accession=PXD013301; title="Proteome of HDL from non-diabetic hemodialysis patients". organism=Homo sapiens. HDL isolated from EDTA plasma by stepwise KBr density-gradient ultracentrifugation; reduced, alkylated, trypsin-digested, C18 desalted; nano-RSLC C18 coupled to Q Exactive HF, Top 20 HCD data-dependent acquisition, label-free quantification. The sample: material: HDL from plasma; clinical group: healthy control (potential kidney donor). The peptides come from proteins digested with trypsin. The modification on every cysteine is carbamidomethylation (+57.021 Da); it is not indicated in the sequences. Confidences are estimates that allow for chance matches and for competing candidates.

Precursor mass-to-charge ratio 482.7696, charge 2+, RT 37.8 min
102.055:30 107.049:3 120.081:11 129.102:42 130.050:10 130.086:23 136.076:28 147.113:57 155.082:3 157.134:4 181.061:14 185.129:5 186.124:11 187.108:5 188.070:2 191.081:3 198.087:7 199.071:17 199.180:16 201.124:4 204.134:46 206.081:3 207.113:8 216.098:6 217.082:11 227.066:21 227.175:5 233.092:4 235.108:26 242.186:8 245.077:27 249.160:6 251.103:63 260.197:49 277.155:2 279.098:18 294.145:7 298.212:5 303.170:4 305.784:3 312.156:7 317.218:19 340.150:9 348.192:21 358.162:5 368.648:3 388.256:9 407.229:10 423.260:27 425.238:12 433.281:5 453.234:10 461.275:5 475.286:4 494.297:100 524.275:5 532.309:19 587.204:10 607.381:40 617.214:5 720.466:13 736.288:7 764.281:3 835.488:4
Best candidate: EDLIAYLK
ID confidence: very strong, 99%
Alternatives: none
Chemical formula: C45H73N9O14
Precursor error: -3.2 ppm
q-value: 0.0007
Measured neutral mass: 963.525 Da
Fragment assignments:
y(1): 147.113
y(2): 260.197
y(3): 423.260
y(4): 494.297
y(5): 607.381
y(6): 720.466
y(7): 835.488
b(2): 245.077
b(3): 358.162
y(1)-H2O: 129.102
y(1)-NH3: 130.086
y(2)-H2O: 242.186
b(2)-H2O: 227.066
b(3)-H2O: 340.150
b(4)-H2O: 453.234
b(5)-H2O: 524.275
a(1): 102.055
a(2): 217.082
int(IA-CO): 157.134
int(IA): 185.129
int(LI-CO): 199.180
int(AY-CO): 207.113
int(LI): 227.175
int(AY): 235.108
int(YL-CO): 249.160
int(YL): 277.155
int(LIA): 298.212
int(IAY): 348.192
int(LIAY): 461.275
immonium Y: 136.076